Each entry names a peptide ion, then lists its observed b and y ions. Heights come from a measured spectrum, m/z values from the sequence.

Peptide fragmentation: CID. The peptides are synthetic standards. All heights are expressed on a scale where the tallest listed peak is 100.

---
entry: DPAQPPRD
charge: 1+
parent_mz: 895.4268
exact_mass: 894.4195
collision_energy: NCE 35
peaks:
  484.251: 1  # y4+
  612.310: 1  # y5+
  683.347: 2  # y6+
  762.389: 1  # b7+
  780.400: 100  # y7+

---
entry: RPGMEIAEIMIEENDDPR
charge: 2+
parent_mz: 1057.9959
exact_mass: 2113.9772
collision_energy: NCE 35
peaks:
  311.183: 1  # b3+
  387.199: 3  # y3+
  442.223: 1  # b4+
  499.260: 1  # b9++
  502.226: 1  # y4+
  559.743: 1  # y9++
  571.266: 2  # b5+
  616.269: 2  # y5+
  616.285: 2  # y10++
  621.323: 1  # b11++
  684.350: 2  # b6+
  716.325: 1  # y12++
  745.311: 6  # y6+
  755.387: 1  # b7+
  772.867: 1  # y13++
  807.387: 1  # b14++
  837.388: 4  # y14++
  874.354: 4  # y7+
  884.429: 6  # b8+
  902.908: 1  # y15++
  931.419: 3  # y16++
  970.940: 4  # b17++
  979.945: 3  # y17++
  987.438: 4  # y8+
  997.514: 2  # b9+
  1118.478: 1  # y9+
  1128.554: 2  # b10+
  1231.562: 2  # y10+
  1241.638: 2  # b11+
  1370.681: 4  # b12+
  1431.642: 1  # y12+
  1499.723: 5  # b13+
  1544.726: 2  # y13+
  1613.766: 2  # b14+
  1728.793: 13  # b15+
  1843.820: 100  # b16+
  1861.831: 10  # y16+
  1958.883: 1  # y17+

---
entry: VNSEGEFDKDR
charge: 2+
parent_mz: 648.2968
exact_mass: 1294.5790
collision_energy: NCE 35
peaks:
  214.119: 11  # b2+
  290.146: 9  # y2+
  301.151: 8  # b3+
  340.672: 2  # y5++
  405.193: 1  # y6++
  418.241: 44  # y3+
  430.193: 5  # b4+
  433.704: 14  # y7++
  487.215: 1  # b5+
  498.225: 8  # y8++
  503.727: 1  # b9++
  533.268: 30  # y4+
  541.741: 100  # y9++
  561.241: 2  # b10++
  598.763: 82  # y10++
  616.257: 23  # b6+
  680.336: 43  # y5+
  763.326: 4  # b7+
  809.379: 14  # y6+
  866.400: 81  # y7+
  878.353: 14  # b8+
  995.443: 19  # y8+
  1006.448: 3  # b9+
  1082.475: 44  # y9+
  1121.475: 44  # b10+
  1196.518: 3  # y10+

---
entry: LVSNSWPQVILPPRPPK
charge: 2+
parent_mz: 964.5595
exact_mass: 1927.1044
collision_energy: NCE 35
peaks:
  300.192: 1  # b3+
  341.218: 2  # y3+
  414.235: 1  # b4+
  459.300: 1  # y8++
  497.319: 2  # y4+
  501.267: 1  # b5+
  594.372: 3  # y5+
  621.390: 2  # y11++
  687.346: 3  # b6+
  691.425: 100  # y6+
  714.430: 3  # y12++
  757.946: 1  # y13++
  784.399: 1  # b7+
  794.454: 1  # b14++
  804.509: 17  # y7+
  842.980: 1  # b15++
  858.483: 4  # y15++
  891.507: 1  # b16++
  908.017: 1  # y16++
  912.457: 1  # b8+
  917.593: 10  # y8+
  1011.526: 2  # b9+
  1016.661: 3  # y9+
  1124.610: 5  # b10+
  1144.720: 2  # y10+
  1237.694: 14  # b11+
  1241.773: 40  # y11+
  1334.747: 1  # b12+
  1427.852: 3  # y12+
  1431.799: 1  # b13+
  1514.884: 1  # y13+
  1587.901: 4  # b14+
  1628.927: 1  # y14+
  1684.953: 1  # b15+
  1715.959: 1  # y15+
  1782.006: 1  # b16+

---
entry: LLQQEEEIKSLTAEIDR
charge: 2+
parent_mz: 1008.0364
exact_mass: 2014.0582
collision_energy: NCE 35
peaks:
  290.146: 2  # y2+
  355.234: 3  # b3+
  403.230: 10  # y3+
  483.293: 6  # b4+
  532.273: 14  # y4+
  556.303: 1  # b9++
  573.330: 3  # y10++
  603.310: 15  # y5+
  612.335: 15  # b5+
  656.361: 2  # b11++
  702.372: 2  # y12++
  704.357: 43  # y6+
  741.378: 9  # b6+
  742.404: 10  # b13++
  817.441: 31  # y7+
  830.923: 3  # y14++
  863.467: 4  # b15++
  870.420: 20  # b7+
  904.473: 100  # y8+
  983.504: 23  # b8+
  1032.568: 64  # y9+
  1111.599: 3  # b9+
  1145.652: 34  # y10+
  1198.631: 8  # b10+
  1274.695: 20  # y11+
  1311.715: 5  # b11+
  1403.738: 22  # y12+
  1412.763: 2  # b12+
  1483.800: 2  # b13+
  1532.780: 7  # y13+
  1612.843: 2  # b14+
  1660.839: 3  # y14+
  1725.927: 1  # b15+
  1788.897: 1  # y15+
  1840.954: 1  # b16+
  1901.981: 1  # y16+

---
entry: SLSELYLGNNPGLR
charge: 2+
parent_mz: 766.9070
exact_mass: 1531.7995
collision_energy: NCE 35
peaks:
  288.155: 2  # b3+
  288.203: 2  # y2+
  345.224: 2  # y3+
  364.196: 1  # y7++
  417.198: 2  # b4+
  442.277: 62  # y4+
  502.270: 3  # y9++
  530.282: 6  # b5+
  556.320: 20  # y5+
  558.812: 1  # y10++
  623.333: 1  # y11++
  666.849: 68  # y12++
  670.363: 25  # y6+
  693.345: 20  # b6+
  727.385: 100  # y7+
  806.429: 24  # b7+
  840.469: 51  # y8+
  863.451: 10  # b8+
  977.494: 9  # b9+
  1003.532: 39  # y9+
  1091.537: 37  # b10+
  1116.616: 9  # y10+
  1188.589: 1  # b11+
  1245.611: 5  # b12+
  1245.659: 5  # y11+
  1332.691: 2  # y12+
  1358.695: 5  # b13+

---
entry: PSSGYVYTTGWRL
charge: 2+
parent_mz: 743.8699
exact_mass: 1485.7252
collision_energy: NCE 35
peaks:
  272.124: 2  # b3+
  288.203: 5  # y2+
  329.146: 2  # b4+
  367.203: 1  # y6++
  474.282: 12  # y3+
  492.209: 15  # b5+
  498.269: 1  # y8++
  531.304: 21  # y4+
  579.801: 1  # y9++
  591.277: 23  # b6+
  608.311: 1  # y10++
  632.352: 23  # y5+
  651.828: 3  # y11++
  678.323: 41  # b12++
  695.344: 1  # y12++
  733.399: 32  # y6+
  754.341: 5  # b7+
  855.388: 4  # b8+
  896.462: 100  # y7+
  956.436: 3  # b9+
  995.531: 65  # y8+
  1013.457: 1  # b10+
  1158.594: 12  # y9+
  1199.537: 3  # b11+
  1215.616: 12  # y10+
  1302.648: 23  # y11+
  1355.638: 1  # b12+
  1389.680: 9  # y12+

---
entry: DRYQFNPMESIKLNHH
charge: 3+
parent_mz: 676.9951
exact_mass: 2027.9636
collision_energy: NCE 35
peaks:
  204.093: 1  # y3++
  218.103: 1  # b3++
  272.135: 2  # b2+
  282.132: 1  # b4++
  293.136: 1  # y2+
  381.224: 3  # y6++
  407.179: 4  # y3+
  412.688: 3  # b6++
  435.199: 4  # b3+
  461.214: 6  # b7++
  489.262: 3  # y8++
  520.263: 9  # y4+
  526.735: 8  # b8++
  554.782: 7  # y9++
  563.257: 12  # b4+
  591.256: 13  # b9++
  603.308: 23  # y10++
  634.772: 24  # b10++
  648.358: 20  # y5+
  660.330: 39  # y11++
  691.314: 2  # b11++
  710.326: 8  # b5+
  755.361: 7  # b12++
  761.442: 9  # y6+
  811.903: 9  # b13++
  824.369: 29  # b6+
  848.474: 10  # y7+
  868.925: 11  # b14++
  921.421: 10  # b7+
  937.454: 100  # b15++
  957.476: 3  # y15++
  977.516: 8  # y8+
  1052.462: 4  # b8+
  1108.557: 2  # y9+
  1181.504: 4  # b9+
  1205.609: 2  # y10+
  1268.536: 3  # b10+
  1381.620: 4  # b11+
  1509.715: 1  # b12+
  1622.800: 1  # b13+
  1736.842: 1  # b14+

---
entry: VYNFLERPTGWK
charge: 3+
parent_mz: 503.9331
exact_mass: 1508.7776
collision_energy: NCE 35
peaks:
  147.113: 1  # y1+
  246.134: 1  # y4++
  263.139: 8  # b2+
  294.661: 1  # y5++
  333.192: 1  # y2+
  372.711: 1  # y6++
  377.182: 2  # b3+
  390.214: 1  # y3+
  437.233: 4  # y7++
  461.743: 1  # b7++
  491.261: 1  # y4+
  493.775: 8  # y8++
  510.269: 1  # b8++
  524.250: 1  # b4+
  560.793: 1  # b9++
  567.309: 12  # y9++
  588.314: 2  # y5+
  589.304: 1  # b10++
  624.330: 100  # y10++
  637.334: 1  # b5+
  682.343: 1  # b11++
  705.862: 32  # y11++
  744.415: 1  # y6+
  766.377: 1  # b6+
  873.458: 1  # y7+
  922.478: 1  # b7+
  986.542: 1  # y8+
  1120.579: 1  # b9+
  1177.600: 1  # b10+
  1247.653: 1  # y10+